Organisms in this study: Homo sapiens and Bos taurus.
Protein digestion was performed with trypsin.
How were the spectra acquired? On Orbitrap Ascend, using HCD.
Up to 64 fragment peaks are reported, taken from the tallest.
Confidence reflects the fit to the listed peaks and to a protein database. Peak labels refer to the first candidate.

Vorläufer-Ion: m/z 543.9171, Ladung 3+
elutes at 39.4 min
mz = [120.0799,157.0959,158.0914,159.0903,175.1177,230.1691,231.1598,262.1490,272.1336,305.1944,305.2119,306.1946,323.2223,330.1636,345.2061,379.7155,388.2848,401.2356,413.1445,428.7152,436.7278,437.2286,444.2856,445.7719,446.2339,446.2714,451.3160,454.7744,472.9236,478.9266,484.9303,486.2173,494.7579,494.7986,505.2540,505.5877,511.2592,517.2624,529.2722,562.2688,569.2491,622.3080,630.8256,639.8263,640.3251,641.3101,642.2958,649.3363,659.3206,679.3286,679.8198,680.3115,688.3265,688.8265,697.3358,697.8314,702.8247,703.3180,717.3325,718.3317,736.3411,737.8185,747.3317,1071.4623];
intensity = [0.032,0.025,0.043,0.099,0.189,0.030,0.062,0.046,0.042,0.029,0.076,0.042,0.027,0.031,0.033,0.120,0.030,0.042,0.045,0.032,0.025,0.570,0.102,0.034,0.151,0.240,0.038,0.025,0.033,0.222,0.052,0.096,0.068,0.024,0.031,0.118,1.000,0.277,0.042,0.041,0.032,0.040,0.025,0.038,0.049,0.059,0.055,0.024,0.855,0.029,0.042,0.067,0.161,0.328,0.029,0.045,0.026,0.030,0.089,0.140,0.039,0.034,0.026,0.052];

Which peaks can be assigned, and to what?
175.1177 y1 +R
562.2688 y4 +SWN
659.3206 y5 +P
330.1636 y5 2+
231.1598 b1 2+ +(tmtpro)-R
345.2061 b3 2+ +PM
486.2173 b5 2+ +S(ph)D
158.0914 y1-NH3
272.1336 y2-NH3
641.3101 y5-H2O
642.2958 y5-NH3
1071.4623 y9-H3PO4
379.7155 b4-H3PO4 2+
437.2286 b5-H3PO4 2+
529.2722 b7-H3PO4 2+
569.2491 b7-H2O 2+
622.3080 b8-H3PO4 2+
679.3286 b9-H3PO4 2+
511.2592 precursor-H3PO4 3+
159.0903 immonium W
305.2119 cleaved tag

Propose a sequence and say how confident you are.
(tmtpro)-RPMS(ph)DPSWNR
How sure: secure, 99%

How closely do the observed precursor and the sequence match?
The error is -9.8 ppm relative to the theoretical m/z of 543.9224.

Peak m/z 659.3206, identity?
m/z 659.3206 is identified as y5, representing the last 5 residues (PSWNR), charge 1+.

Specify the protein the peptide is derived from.
GTPase-activating protein and VPS9 domain-containing protein 1 (GAPVD1, Q14C86, Homo sapiens), residues 911 to 920; it is shared, with other genes numbering 1.